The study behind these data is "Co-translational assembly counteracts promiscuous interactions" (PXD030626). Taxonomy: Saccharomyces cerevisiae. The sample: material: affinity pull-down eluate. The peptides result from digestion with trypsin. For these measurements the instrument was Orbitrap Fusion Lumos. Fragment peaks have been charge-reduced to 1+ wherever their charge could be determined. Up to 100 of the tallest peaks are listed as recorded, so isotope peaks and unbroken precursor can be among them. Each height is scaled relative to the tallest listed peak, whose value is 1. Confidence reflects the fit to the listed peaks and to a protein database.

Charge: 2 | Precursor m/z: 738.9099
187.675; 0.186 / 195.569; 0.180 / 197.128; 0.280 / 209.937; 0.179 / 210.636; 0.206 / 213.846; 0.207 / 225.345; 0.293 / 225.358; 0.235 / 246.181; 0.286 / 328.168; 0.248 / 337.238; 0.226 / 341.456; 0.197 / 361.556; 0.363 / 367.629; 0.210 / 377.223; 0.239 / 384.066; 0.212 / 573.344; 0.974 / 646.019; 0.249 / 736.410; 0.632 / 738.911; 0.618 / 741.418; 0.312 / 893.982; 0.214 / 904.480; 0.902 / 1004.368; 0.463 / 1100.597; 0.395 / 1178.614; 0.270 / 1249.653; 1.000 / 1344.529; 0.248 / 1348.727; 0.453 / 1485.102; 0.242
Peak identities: 246.181 is y2 +VK; 377.223 is y3 +M; 573.344 is y5 +PV; 736.410 is y6 +Y; 1178.614 is y10; 1249.653 is y11 +A; 1348.727 is y12 +V; 741.418 is b7; 904.480 is b8 +Y; 1100.597 is b10 +PV; 738.911 is p^2+; 197.128 is internal PV; 328.168 is internal PVM
Peptide call: KVAAELEYPVMVK - 99%
Molecular formula: C68H113N15O19S; Theoretical neutral mass: 1475.8058 Da; Error: -0.4 ppm; Explained intensity: 62%; Backbone bonds with an ion: 7 of 12; From protein: Urea amidolyase (DUR1,2, P32528); Protein's organism: Saccharomyces cerevisiae; Neutral mass: 1475.805 Da